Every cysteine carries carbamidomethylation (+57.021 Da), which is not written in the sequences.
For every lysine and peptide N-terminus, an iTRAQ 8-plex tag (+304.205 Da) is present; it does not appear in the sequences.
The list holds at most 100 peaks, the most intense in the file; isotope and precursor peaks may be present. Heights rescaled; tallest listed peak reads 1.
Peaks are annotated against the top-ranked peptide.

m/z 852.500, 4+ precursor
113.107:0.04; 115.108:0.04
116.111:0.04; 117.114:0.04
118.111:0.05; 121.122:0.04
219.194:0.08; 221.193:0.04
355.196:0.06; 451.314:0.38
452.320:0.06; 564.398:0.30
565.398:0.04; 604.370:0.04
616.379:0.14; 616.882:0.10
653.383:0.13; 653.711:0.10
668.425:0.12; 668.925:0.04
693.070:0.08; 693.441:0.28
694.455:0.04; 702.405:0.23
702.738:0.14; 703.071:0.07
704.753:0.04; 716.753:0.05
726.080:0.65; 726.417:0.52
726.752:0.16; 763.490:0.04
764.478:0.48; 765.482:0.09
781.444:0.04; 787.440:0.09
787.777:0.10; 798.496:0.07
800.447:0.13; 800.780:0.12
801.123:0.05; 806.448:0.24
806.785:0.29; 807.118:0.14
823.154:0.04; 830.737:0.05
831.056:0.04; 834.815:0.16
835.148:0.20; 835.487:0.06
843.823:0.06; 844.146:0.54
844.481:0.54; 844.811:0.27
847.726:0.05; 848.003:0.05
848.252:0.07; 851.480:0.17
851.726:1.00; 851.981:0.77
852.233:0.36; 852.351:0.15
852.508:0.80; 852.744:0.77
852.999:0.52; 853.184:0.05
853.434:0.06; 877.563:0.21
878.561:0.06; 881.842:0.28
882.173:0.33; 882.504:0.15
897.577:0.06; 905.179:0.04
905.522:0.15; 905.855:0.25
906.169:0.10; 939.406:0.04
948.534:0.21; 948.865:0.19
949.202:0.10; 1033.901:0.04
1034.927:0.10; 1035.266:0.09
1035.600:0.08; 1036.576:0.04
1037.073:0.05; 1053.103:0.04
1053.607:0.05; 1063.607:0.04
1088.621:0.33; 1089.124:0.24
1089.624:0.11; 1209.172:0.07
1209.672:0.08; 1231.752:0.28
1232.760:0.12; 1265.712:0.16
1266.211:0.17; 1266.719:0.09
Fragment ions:
y1 +K 451.314
y2 +I 564.398
y3 +E 693.441
y4 +A 764.478
y5 +I 877.563
y9 1231.752
y9^2 616.379
y17^2 1036.576
b7^2 668.425
b12^3 604.370
b13^3 +M[Oxidation] 653.383
b14^2 +F 1053.103
b14^3 702.405
b15^2 +A 1088.621
b15^3 726.080
b17^3 +PS 787.440
b18^2 +G 1209.172
b18^3 806.448
b19^2 +I 1265.712
b19^3 844.146
b20^3 +I 881.842
b21^3 +A 905.522
b22^3 +E 948.534
precursor-H2O^4 848.003
precursor-NH3^4 848.252
internal-PSGI 355.196
reporter 113.107
reporter 115.108
reporter 116.111
reporter 117.114
reporter 118.111
reporter 121.122
y1 13C 452.320
y2 13C 565.398
y9^2 13C 616.882
b7^2 13C 668.925
b14^3 13C 702.738
b14^3 13C2 703.071
b15^3 13C 726.417
b15^3 13C2 726.752
y4 13C 765.482
b17^3 13C 787.777
b18^3 13C 806.785
b18^3 13C2 807.118
b19^3 13C 844.481
b19^3 13C2 844.811
y5 13C 878.561
b20^3 13C 882.173
b20^3 13C2 882.504
b21^3 13C 905.855
b22^3 13C 948.865
b22^3 13C2 949.202
y17^2 13C 1037.073
b14^2 13C 1053.607
b15^2 13C 1089.124
b15^2 13C2 1089.624
b18^2 13C 1209.672
y9 13C 1232.760
b19^2 13C 1266.211
b19^2 13C2 1266.719
Hits:
- VETGVIKPGIHAM[Oxidation]FAPSGIIAEIK	99%
Precursor neutral mass: 3405.971 Da

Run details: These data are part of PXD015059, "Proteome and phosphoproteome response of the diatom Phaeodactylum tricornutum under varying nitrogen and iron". Source species: Phaeodactylum tricornutum. Experimental condition: material: cells. Proteolysis was carried out with trypsin. MS instrument: LTQ Orbitrap Velos.